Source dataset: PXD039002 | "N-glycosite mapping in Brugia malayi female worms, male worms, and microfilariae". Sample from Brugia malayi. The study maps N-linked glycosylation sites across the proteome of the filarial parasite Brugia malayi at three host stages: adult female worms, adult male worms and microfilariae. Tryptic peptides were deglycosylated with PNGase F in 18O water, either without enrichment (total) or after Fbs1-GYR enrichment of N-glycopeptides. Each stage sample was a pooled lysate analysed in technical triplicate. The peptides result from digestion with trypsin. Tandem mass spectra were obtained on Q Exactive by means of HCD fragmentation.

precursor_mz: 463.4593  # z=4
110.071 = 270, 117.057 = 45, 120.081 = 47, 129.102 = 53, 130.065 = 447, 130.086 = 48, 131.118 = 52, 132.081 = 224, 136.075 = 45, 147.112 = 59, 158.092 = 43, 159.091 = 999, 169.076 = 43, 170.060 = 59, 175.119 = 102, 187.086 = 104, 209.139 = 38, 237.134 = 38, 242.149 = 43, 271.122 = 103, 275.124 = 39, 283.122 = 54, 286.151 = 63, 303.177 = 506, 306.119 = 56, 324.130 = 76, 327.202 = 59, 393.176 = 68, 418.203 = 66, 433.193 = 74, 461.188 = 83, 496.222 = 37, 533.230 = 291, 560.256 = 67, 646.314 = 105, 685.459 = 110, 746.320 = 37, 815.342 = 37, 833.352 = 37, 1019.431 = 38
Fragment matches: y1 +R at 175.119; y2 +Q at 303.177; y3 +D at 418.203; y4 +D at 533.230; y5 +I at 646.314; b3 +GEH at 324.130; b4 +H at 461.188; b5 +V at 560.256; b7 +AD at 746.320; b8 +S at 833.352; b9 +W at 1019.431; y1-NH3 at 158.092; y2-NH3 at 286.151; b3-H2O at 306.119; b8-H2O at 815.342; a4 at 433.193; int(HV-CO) at 209.139; int(HV) at 237.134; int(HH) at 275.124; imm H at 110.071; imm W at 159.091
Shortlist: {"GEHHVADSWWIDDQR": "firm"}
Modifications: none | Elemental formula: C81H111N25O26 | Monoisotopic mass: 1849.8132 Da | Error: -2.8 ppm | Intensity explained: 64% | Backbone bonds with an ion: 11 of 14 | Measured neutral mass: 1849.808 Da | Residues whose order the peaks leave open: G1-H3, A6-D7